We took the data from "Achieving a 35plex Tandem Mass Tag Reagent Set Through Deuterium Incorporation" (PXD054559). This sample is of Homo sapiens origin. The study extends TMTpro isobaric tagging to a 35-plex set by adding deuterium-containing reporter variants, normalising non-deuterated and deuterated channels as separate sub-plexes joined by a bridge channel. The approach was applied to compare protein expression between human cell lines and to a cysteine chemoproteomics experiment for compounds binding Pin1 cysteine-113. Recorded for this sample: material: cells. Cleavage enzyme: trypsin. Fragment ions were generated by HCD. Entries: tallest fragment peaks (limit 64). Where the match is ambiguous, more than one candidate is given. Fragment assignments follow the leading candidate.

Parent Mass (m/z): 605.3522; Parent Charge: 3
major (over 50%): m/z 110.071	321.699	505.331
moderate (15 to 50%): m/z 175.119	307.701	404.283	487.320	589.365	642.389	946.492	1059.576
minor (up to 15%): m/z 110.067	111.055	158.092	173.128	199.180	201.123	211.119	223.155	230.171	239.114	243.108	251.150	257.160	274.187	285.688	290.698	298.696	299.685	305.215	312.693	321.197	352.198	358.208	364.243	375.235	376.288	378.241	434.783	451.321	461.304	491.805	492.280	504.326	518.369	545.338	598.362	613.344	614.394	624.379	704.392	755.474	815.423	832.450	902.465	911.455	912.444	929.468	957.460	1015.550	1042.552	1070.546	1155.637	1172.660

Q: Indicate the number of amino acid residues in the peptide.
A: The peptide is 13 residues long.

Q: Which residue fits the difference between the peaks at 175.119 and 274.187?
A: Gap of 99.068 observed, consistent with residue mass 99.068 for valine (V).

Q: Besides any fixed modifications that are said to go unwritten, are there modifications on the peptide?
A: Yes; a TMTpro tag on the N-terminus.

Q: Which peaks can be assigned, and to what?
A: 110.071 imm(H), 158.092 y1-NH3, 173.128 internal TV-CO, 175.119 y1, 201.123 internal TV, 211.119 internal TH-CO, 223.155 internal HL-CO, 239.114 internal TH, 243.108 internal NQ, 251.150 internal HL, 257.160 y2-NH3, 274.187 y2, 305.215 cleaved tag, 312.693 b3-H2O^2+, 321.699 b3^2+, 352.198 internal THL, 358.208 y3-NH3, 375.235 y3, 376.288 a1, 378.241 b4^2+, 404.283 b1, 434.783 b5^2+, 487.320 b2-H2O, 491.805 b6^2+, 505.331 b2, 589.365 y5, 613.344 b8^2+, 614.394 a3, 624.379 b3-H2O, 642.389 b3, 704.392 y6, 755.474 b4, 815.423 y7-NH3, 832.450 y7, 929.468 y8-NH3, 946.492 y8, 1042.552 y9-NH3, 1059.576 y9, 1155.637 y10-NH3, 1172.660 y10

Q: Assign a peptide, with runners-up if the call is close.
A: [TMTpro]-VTHLLNQDTLTVR
Probability: 99%

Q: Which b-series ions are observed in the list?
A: b1, b2, b3, b4, b5, b6 and b8.

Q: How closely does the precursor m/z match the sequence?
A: -1.9 ppm, based on a calculated m/z of 605.3534.

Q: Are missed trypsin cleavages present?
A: Missed cleavages: none.